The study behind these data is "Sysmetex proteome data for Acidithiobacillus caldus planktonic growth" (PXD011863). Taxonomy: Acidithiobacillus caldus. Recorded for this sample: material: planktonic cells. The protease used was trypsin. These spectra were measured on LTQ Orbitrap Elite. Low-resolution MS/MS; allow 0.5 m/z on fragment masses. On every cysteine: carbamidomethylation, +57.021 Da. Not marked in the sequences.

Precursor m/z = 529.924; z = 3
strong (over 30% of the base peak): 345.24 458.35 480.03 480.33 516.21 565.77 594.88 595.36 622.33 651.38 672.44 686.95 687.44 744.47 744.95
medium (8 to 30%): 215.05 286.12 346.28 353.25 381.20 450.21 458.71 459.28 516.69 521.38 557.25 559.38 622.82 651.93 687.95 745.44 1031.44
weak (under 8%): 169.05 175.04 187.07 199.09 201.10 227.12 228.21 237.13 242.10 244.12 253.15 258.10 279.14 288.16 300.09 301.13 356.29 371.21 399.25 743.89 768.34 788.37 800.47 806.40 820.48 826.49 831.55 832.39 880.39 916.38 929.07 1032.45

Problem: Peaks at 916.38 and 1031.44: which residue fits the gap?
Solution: A gap of 115.06 fits aspartate (D), residue mass 115.03.

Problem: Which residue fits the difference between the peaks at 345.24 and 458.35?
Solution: A residue mass of 113.08, that of leucine or isoleucine (L/I), matches the observed gap of 113.11.

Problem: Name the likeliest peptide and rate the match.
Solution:
1) SPGHYDMQDVLGLR 99%

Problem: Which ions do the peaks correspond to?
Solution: 565.77 b_10(2+); 458.35 y_4; 345.24 y_3; 622.33 b_11(2+); 516.21 b_9(2+); 672.44 y_6; 458.71 b_8(2+); 1031.44 b_9; 288.16 y_2; 175.04 y_1; 788.37 b_7; 800.47 y_7; 916.38 b_8; 1032.45 b_9 13C; 242.10 b_3

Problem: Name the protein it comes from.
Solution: 4-hydroxy-tetrahydrodipicolinate reductase (dapB, A0A1E7YNJ9), residues 256 to 269.

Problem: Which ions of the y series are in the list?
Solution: y1, y2, y3, y4, y6 and y7.

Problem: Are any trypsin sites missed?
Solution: No, none.